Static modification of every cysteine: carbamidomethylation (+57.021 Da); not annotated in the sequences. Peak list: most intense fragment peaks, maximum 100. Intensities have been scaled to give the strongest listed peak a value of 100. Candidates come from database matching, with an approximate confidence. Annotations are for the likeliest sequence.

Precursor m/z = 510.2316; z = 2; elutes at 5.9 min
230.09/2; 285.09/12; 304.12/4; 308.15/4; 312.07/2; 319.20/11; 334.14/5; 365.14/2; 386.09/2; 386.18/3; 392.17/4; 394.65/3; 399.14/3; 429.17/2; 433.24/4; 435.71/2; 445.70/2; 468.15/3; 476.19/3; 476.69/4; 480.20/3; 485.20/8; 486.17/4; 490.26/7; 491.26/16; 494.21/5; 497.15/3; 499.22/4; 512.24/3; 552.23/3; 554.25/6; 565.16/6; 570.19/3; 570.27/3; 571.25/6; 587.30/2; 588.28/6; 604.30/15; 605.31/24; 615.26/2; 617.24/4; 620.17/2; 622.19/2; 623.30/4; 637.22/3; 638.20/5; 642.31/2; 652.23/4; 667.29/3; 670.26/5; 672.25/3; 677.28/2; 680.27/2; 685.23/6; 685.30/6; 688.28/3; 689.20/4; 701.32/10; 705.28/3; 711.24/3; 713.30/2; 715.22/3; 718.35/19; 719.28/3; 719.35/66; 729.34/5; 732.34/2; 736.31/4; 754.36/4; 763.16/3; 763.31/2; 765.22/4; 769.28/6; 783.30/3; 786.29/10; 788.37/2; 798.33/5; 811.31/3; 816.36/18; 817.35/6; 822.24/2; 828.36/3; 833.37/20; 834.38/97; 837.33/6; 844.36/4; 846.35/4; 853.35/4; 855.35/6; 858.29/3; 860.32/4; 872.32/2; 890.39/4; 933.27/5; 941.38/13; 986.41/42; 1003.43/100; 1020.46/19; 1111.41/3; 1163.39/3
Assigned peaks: 319.20 y3 +TAK | 433.24 y4 +N | 490.26 y5 +G | 604.30 y6 +N | 718.35 y7 +N | 833.37 y8 +D | 701.32 y7-NH3 | 570.19 b5-NH3
Assignment: WDNNGNTAK
How sure: probable, 90%
Mods: none
Formula: C42H62N14O16
Theoretical neutral mass: 1018.4468 Da
Precursor error: +1.8 ppm
Share of listed intensity explained: 11%
Backbone bonds with an ion: 6 of 8
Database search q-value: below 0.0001
Precursor neutral mass: 1018.449 Da

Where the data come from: The sample under study is from Flavobacterium johnsoniae. The peptides come from proteins digested with trypsin. Data acquired on timsTOF Pro.